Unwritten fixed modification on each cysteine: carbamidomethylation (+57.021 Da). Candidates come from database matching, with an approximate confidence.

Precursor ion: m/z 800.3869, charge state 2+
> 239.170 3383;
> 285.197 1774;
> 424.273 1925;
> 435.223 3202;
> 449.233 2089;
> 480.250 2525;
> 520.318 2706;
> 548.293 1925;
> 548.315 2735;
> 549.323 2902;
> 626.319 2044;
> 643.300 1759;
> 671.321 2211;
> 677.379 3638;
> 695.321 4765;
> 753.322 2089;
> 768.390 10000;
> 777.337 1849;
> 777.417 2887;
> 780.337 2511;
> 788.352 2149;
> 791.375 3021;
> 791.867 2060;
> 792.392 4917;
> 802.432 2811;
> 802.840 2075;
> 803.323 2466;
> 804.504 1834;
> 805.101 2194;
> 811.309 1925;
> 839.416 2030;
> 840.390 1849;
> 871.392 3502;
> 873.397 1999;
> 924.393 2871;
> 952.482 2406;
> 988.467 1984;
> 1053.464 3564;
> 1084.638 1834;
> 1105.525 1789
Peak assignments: 449.233 = y4, 924.393 = y9, 695.321 = y13^2, 548.315 = b5, 988.467 = y10-64, 643.300 = y12-17^2, 768.390 = p-64^2, 791.375 = p-18^2, 791.867 = p-17^2
Plausible peptides: {"PLSHLQVDGGM[Oxidation]TSNK": "long shot, 35%"}
Neutral mass: 1598.759 Da

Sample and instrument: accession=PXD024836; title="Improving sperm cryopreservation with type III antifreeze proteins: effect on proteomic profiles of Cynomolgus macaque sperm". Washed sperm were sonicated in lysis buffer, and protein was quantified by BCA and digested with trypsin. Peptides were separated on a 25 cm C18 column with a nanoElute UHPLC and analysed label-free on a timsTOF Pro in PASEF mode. The peptides come from proteins digested with trypsin. Spectrometer: timsTOF Pro.